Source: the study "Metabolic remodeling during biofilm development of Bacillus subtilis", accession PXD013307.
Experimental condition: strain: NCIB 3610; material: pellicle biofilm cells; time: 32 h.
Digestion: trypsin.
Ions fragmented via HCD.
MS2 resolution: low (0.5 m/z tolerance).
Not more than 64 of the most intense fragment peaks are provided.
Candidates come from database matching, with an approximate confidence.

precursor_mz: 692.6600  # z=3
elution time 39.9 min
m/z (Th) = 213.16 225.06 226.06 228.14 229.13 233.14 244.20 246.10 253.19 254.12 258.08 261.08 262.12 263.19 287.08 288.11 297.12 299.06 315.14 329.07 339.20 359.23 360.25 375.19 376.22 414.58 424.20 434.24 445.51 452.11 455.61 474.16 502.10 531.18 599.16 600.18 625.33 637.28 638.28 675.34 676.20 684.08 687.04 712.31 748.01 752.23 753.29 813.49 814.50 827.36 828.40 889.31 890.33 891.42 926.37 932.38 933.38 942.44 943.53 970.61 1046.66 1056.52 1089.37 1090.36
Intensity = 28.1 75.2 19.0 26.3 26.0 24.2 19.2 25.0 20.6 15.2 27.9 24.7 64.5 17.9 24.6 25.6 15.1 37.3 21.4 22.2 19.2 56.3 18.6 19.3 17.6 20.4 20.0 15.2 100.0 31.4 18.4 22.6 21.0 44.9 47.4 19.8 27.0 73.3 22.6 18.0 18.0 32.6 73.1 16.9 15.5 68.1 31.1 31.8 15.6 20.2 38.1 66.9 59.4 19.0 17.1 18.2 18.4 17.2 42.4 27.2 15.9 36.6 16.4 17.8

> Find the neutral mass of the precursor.
2074.958 Da, obtained as 3 × (m/z − 1.00728).

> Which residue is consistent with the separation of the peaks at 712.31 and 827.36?
Taking the difference yields 115.05, in agreement with aspartate (D), residue mass 115.03.

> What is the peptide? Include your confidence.
HSGGIFIDC[+57.0215]SIHDYDIAR
Estimated probability: 0.99

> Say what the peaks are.
m/z 225.06: b2
m/z 246.10: y2
m/z 359.23: y3
m/z 360.25: y3 iso1
m/z 452.11: b5
m/z 474.16: y4
m/z 599.16: b6
m/z 600.18: b6 iso1
m/z 625.33: y10²⁺
m/z 637.28: y5
m/z 638.28: y5 iso1
m/z 712.31: b7
m/z 752.23: y6
m/z 753.29: y6 iso1
m/z 827.36: b8
m/z 889.31: y7
m/z 926.37: y16²⁺
m/z 942.44: b17-H2O²⁺
m/z 1089.37: y9

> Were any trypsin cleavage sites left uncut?
No.

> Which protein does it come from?
scyllo-inositol 2-dehydrogenase (NAD(+)) (iolX, P40332), residues 168 to 185.

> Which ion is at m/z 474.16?
m/z 474.16 is due to y4, that is, the last 4 residues (DIAR), charge 1+.